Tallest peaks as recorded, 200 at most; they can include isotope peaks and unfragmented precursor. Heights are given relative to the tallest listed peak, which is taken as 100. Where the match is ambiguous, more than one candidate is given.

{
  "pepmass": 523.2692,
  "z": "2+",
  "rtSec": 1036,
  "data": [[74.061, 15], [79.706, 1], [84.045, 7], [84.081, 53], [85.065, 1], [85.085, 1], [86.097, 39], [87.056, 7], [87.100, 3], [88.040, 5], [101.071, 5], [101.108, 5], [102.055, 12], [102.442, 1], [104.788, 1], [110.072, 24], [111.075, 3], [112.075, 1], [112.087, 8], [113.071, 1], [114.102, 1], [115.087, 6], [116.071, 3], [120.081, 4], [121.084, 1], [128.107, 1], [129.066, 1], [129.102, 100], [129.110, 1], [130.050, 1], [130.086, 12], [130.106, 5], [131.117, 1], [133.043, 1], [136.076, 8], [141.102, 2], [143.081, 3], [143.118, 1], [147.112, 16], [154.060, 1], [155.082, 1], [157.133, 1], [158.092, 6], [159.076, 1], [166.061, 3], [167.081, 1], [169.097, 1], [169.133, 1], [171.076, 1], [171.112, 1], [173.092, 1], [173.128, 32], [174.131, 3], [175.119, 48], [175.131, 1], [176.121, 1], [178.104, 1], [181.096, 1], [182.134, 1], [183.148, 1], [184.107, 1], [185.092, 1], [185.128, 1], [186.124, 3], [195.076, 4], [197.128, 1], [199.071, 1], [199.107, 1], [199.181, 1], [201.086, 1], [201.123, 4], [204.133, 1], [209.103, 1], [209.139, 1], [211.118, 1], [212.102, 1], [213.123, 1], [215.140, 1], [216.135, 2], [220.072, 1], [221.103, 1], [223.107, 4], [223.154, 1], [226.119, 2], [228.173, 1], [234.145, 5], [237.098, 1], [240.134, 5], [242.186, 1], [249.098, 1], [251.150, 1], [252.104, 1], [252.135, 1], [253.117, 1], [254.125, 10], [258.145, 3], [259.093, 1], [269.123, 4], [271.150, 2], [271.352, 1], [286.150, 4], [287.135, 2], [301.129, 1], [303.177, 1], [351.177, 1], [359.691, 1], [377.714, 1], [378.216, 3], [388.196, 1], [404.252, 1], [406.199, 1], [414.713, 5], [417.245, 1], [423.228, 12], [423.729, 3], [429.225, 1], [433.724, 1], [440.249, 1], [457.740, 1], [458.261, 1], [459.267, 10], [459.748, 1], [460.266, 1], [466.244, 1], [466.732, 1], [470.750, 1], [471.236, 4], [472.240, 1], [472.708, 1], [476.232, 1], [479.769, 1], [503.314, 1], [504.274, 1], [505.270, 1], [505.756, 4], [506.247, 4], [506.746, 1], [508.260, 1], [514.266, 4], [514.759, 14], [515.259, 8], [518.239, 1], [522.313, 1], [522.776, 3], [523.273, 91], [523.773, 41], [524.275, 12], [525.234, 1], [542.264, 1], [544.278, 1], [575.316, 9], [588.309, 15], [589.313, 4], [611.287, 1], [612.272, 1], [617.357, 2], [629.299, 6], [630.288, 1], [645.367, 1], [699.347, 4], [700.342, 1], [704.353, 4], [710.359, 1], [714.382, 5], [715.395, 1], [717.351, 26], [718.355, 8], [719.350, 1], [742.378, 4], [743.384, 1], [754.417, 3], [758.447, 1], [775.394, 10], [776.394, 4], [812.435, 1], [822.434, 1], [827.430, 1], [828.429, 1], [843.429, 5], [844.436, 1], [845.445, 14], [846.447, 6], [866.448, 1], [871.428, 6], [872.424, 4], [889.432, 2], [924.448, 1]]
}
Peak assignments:
ion	m/z
y1+	175.119
y3+	417.245
y4+	504.274
y5+	575.316
y6+	704.353
y7+	775.394
y7++	388.196
y8++	466.244
b2+	271.150
b4+	471.236
b5+	542.264
b6+	629.299
b7+	742.378
b8+	871.428
y1-NH3+	158.092
y2-H2O+	286.150
y2-NH3+	287.135
y8-NH3++	457.740
b2-NH3+	254.125
b5-NH3+	525.234
b6-H2O+	611.287
b6-NH3+	612.272
a1+	87.056
a8+	843.429
prec-H2O++	514.266
prec-NH3++	514.759
prec++	523.273
imm E-H2O	84.045
imm L/I	86.097
imm E	102.055
imm R-NH3	112.087
imm L/I M+1	87.100
y1+ M+1	176.121
b4+ M+1	472.240
prec-NH3++ M+1	515.259
prec++ M+1	523.773
prec++ M+2	524.275
b7+ M+1	743.384
y7+ M+1	776.394
a8+ M+1	844.436
b8+ M+1	872.424
Peptide: NRAEASLER
Estimated probability: 90%
Modifications: none | Formula: C41H72N16O16 | Theoretical neutral mass: 1044.5312 Da | Intensity explained: 41% | Cleavages seen: 8 of 8 | Taxon: Homo sapiens | Observed mass: 1044.524 Da | Residues the ladder does not order: none

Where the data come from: organism=Homo sapiens. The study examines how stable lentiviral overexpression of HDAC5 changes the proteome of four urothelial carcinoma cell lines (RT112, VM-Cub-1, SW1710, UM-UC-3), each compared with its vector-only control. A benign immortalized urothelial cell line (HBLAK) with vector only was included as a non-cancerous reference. Sample details: strain: RT-112; material: cultured cells; genotype: empty vector control; health: urothelial carcinoma; medium: DMEM GlutaMAX with 10% fetal calf serum. The protease used was trypsin. Fragmentation: HCD; instrument: Q Exactive.